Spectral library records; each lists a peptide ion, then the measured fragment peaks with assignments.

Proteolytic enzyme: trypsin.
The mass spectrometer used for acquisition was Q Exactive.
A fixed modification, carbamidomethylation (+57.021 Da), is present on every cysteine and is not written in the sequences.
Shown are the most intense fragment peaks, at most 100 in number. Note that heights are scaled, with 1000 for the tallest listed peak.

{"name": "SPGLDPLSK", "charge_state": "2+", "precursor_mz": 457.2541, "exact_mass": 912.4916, "x": [70.065, 72.082, 80.609, 80.612, 84.081, 86.097, 88.040, 100.632, 100.636, 100.642, 120.081, 127.087, 129.103, 130.087, 136.076, 143.082, 143.118, 147.113, 155.082, 157.097, 157.134, 167.082, 171.113, 175.119, 183.149, 185.092, 185.129, 185.165, 198.644, 198.654, 200.139, 204.135, 211.144, 213.160, 216.135, 224.103, 234.145, 242.114, 258.108, 268.166, 283.145, 286.140, 298.177, 315.193, 316.187, 326.170, 327.203, 329.182, 337.189, 345.225, 347.230, 355.199, 357.176, 383.193, 413.204, 426.272, 443.227, 444.282, 452.221, 460.251, 468.281, 470.225, 480.251, 496.279, 559.310, 565.338, 583.306, 589.294, 593.331, 615.289, 630.947, 633.654, 672.393, 680.360, 687.400, 702.377, 728.373, 729.415, 776.361, 801.446, 826.464], "I": [786, 81, 18, 17, 88, 508, 15, 26, 19, 17, 34, 29, 126, 63, 26, 11, 47, 99, 108, 500, 105, 11, 19, 71, 49, 183, 43, 182, 69, 27, 56, 10, 37, 76, 66, 28, 307, 118, 12, 50, 11, 15, 71, 12, 11, 18, 44, 11, 15, 119, 48, 19, 12, 362, 10, 60, 15, 1000, 37, 122, 20, 90, 14, 27, 117, 18, 32, 102, 14, 39, 14, 12, 114, 17, 12, 209, 71, 699, 14, 27, 720], "ion": ["imm. P", "", "", "", "imm. K-NH3", "imm. L/I", "imm. D", "", "", "", "", "internal PG-CO", "y1-H2O+", "y1-NH3+", "", "", "internal GL-CO", "y1+", "internal PG", "a2+", "", "b2-H2O+", "internal GL", "", "internal PL-CO", "b2+", "", "", "", "", "", "", "internal PL", "", "y2-H2O+", "b3-H2O+", "y2+", "b3+", "", "internal PGL", "", "internal GLD", "internal PLS", "", "", "internal LDP", "a4+", "", "b4-H2O+", "", "y3+", "b4+", "", "internal PGLD", "internal DPLS", "y4-H2O+", "", "y4+", "", "", "", "b5+", "", "", "y5+", "", "", "", "internal PGLDPL", "", "", "", "y6+", "b7+", "", "", "", "y7+", "", "", "y8+"]}
Match probability: 99%

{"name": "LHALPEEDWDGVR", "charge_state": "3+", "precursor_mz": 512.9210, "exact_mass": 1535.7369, "x": [110.071, 120.081, 129.103, 130.065, 132.081, 143.045, 157.098, 159.092, 159.113, 160.080, 166.062, 170.060, 175.119, 185.165, 187.087, 187.108, 199.072, 199.108, 205.101, 209.103, 213.160, 219.089, 223.156, 227.067, 227.103, 233.165, 234.124, 241.082, 245.078, 251.151, 252.669, 257.161, 266.666, 272.125, 274.119, 274.188, 284.103, 285.088, 296.172, 302.114, 304.177, 314.183, 315.177, 322.188, 331.209, 332.173, 338.136, 350.183, 356.146, 359.137, 394.436, 395.137, 407.277, 411.198, 419.241, 428.226, 429.208, 435.272, 446.237, 451.231, 453.164, 457.243, 457.744, 471.173, 474.163, 532.327, 548.283, 551.746, 564.315, 598.263, 615.292, 632.316, 661.368, 677.331, 679.342, 729.331, 747.344, 790.412, 794.369, 816.423, 858.377, 876.386, 895.415, 905.438, 913.476, 969.402, 987.417, 1005.427, 1039.573, 1325.981, 1445.054, 1577.740], "I": [66, 48, 50, 123, 63, 12, 18, 485, 11, 58, 36, 50, 240, 28, 41, 218, 12, 41, 25, 35, 85, 12, 33, 51, 94, 11, 54, 10, 10, 355, 19, 16, 19, 10, 65, 29, 21, 27, 35, 42, 69, 32, 60, 1000, 878, 12, 12, 146, 54, 13, 12, 11, 117, 11, 22, 13, 47, 579, 567, 31, 49, 13, 33, 106, 13, 38, 26, 12, 75, 14, 150, 460, 149, 16, 77, 38, 418, 14, 155, 14, 90, 148, 124, 79, 43, 62, 27, 26, 14, 11, 10, 21], "ion": ["imm. H", "", "internal GV-CO", "", "", "", "internal GV", "imm. W", "", "", "", "", "y1+", "", "", "", "", "internal PE-CO", "", "internal HA", "", "", "a2+", "internal ED-H2O", "internal PE", "", "", "", "internal ED", "b2+", "", "y2-NH3+", "b5++", "internal DGV", "internal DW-CO", "y2+", "", "", "", "internal DW", "b3-H2O+", "y3-NH3+", "", "b3+", "y3+", "", "internal PEE-H2O", "", "internal PEE", "internal WDG", "", "", "a4+", "", "internal HALP", "y4-H2O+", "y4-NH3+", "b4+", "y4+", "", "", "", "", "internal PEED", "internal DWDG", "b5+", "", "y9++", "", "", "y5-NH3+", "y5+", "b6+", "", "", "y6-H2O+", "y6+", "b7+", "", "", "y7-H2O+", "y7+", "", "b8+", "", "", "y8-H2O+", "y8+", "", "", "", ""]}
Match probability: 99%

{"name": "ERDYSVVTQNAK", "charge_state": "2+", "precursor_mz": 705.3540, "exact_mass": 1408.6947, "x": [101.071, 119.082, 124.779, 129.102, 130.086, 147.112, 158.092, 165.265, 201.123, 201.140, 218.150, 230.113, 269.123, 321.946, 332.191, 399.270, 401.177, 442.738, 443.224, 535.589, 561.298, 651.270, 722.340, 732.325, 750.336, 791.946, 821.410, 849.404, 922.465, 932.439, 950.443, 992.426, 1050.505, 1060.472, 1078.514, 1192.561, 1236.581, 1409.700], "I": [197, 65, 57, 713, 430, 616, 101, 57, 80, 54, 516, 283, 103, 63, 405, 71, 94, 129, 143, 74, 135, 115, 392, 121, 701, 83, 623, 964, 123, 170, 190, 94, 152, 110, 119, 187, 121, 1000], "ion": ["imm. Q", "", "", "y1-H2O+", "y1-NH3+", "y1+", "", "", "y2-NH3+", "", "y2+", "internal TQ", "b2-NH3+", "", "y3+", "", "b3+", "", "y4-NH3+", "", "y5+", "b5+", "a6+", "b6-H2O+", "b6+", "", "a7+", "b7+", "a8+", "b8-H2O+", "b8+", "", "", "", "b9+", "b10+", "", "precursor+"]}
Match probability: 99%

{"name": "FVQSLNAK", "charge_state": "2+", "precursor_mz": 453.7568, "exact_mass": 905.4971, "x": [72.082, 84.045, 84.081, 86.097, 101.072, 104.053, 110.072, 120.081, 129.102, 130.086, 139.124, 147.113, 173.104, 173.129, 175.119, 186.088, 198.088, 198.615, 199.181, 200.139, 201.124, 211.108, 216.098, 217.137, 218.150, 219.150, 228.135, 247.144, 266.150, 287.172, 297.157, 299.172, 311.172, 312.156, 315.167, 329.183, 332.193, 381.177, 425.215, 426.198, 428.250, 445.278, 496.253, 497.235, 514.264, 532.310, 551.260, 564.327, 624.349, 625.335, 626.318, 642.357, 643.341, 660.369, 662.302, 679.353, 759.436, 795.402], "I": [334, 55, 103, 277, 124, 28, 29, 1000, 90, 45, 37, 78, 25, 19, 15, 13, 15, 42, 49, 29, 23, 12, 20, 34, 90, 742, 70, 97, 13, 15, 21, 16, 24, 19, 145, 20, 176, 20, 41, 50, 17, 93, 43, 93, 24, 261, 15, 27, 15, 35, 22, 272, 342, 376, 42, 89, 62, 15], "ion": ["imm. V", "imm. Q-NH3", "imm. K-NH3", "imm. L/I", "imm. Q", "", "", "imm. F", "y1-H2O+", "y1-NH3+", "", "y1+", "", "", "", "internal NA", "internal QS-H2O", "", "", "y2-H2O+", "y2-NH3+", "", "internal QS", "", "y2+", "a2+", "internal VQ", "b2+", "", "", "", "internal LNA", "internal QSL-H2O", "", "y3-NH3+", "internal QSL", "y3+", "", "", "", "y4-NH3+", "y4+", "", "", "", "y5+", "", "", "", "", "", "y6-H2O+", "y6-NH3+", "y6+", "", "", "y7+", ""]}
Match probability: 99%

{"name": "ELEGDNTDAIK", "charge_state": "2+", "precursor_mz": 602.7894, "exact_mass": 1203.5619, "x": [84.044, 84.081, 86.097, 87.056, 89.071, 101.071, 101.365, 102.056, 102.615, 104.053, 110.072, 112.173, 120.081, 121.677, 127.050, 129.066, 129.103, 130.086, 132.077, 133.043, 136.076, 141.066, 146.129, 147.113, 151.346, 151.352, 151.723, 157.108, 157.134, 158.093, 169.060, 172.116, 172.838, 175.119, 185.128, 187.072, 197.129, 200.103, 201.123, 204.163, 207.113, 213.088, 215.139, 216.098, 217.138, 222.032, 225.098, 225.124, 226.084, 229.130, 243.134, 244.093, 245.132, 246.157, 255.146, 260.197, 269.091, 269.119, 272.172, 273.959, 284.089, 288.204, 313.524, 331.234, 342.215, 349.654, 353.109, 358.216, 388.876, 388.906, 397.180, 446.262, 499.181, 547.310, 585.304, 586.343, 638.792, 647.352, 648.354, 661.355, 707.758, 762.436, 776.379, 802.011, 826.312, 833.401, 912.968, 933.464, 944.432, 962.443, 1058.201], "I": [336, 417, 804, 37, 52, 39, 21, 500, 25, 111, 170, 21, 55, 23, 34, 54, 483, 232, 29, 25, 139, 161, 25, 514, 21, 25, 25, 23, 29, 57, 50, 30, 26, 358, 50, 51, 838, 71, 46, 27, 31, 27, 1000, 25, 186, 25, 41, 222, 23, 102, 203, 38, 166, 44, 35, 269, 34, 45, 579, 27, 37, 32, 28, 282, 66, 31, 30, 47, 243, 65, 43, 345, 125, 158, 52, 59, 53, 82, 216, 190, 64, 97, 134, 50, 56, 606, 58, 64, 124, 280, 77], "ion": ["imm. E-H2O", "imm. K-NH3", "imm. L/I", "imm. N", "", "", "", "a1+", "", "", "", "", "", "", "", "", "y1-H2O+", "y1-NH3+", "", "", "", "", "", "y1+", "", "", "", "", "internal AI-CO", "", "internal EG-H2O", "", "", "", "internal AI", "internal EG", "", "", "", "", "", "", "a2+", "internal NT", "", "", "", "b2-H2O+", "", "", "b2+", "", "", "", "", "y2+", "", "", "", "", "", "", "", "y3+", "", "", "", "", "", "", "", "y4+", "", "y5+", "", "", "", "", "", "y6+", "", "", "y7+", "", "", "y8+", "", "", "y9-H2O+", "y9+", ""]}
Match probability: 99%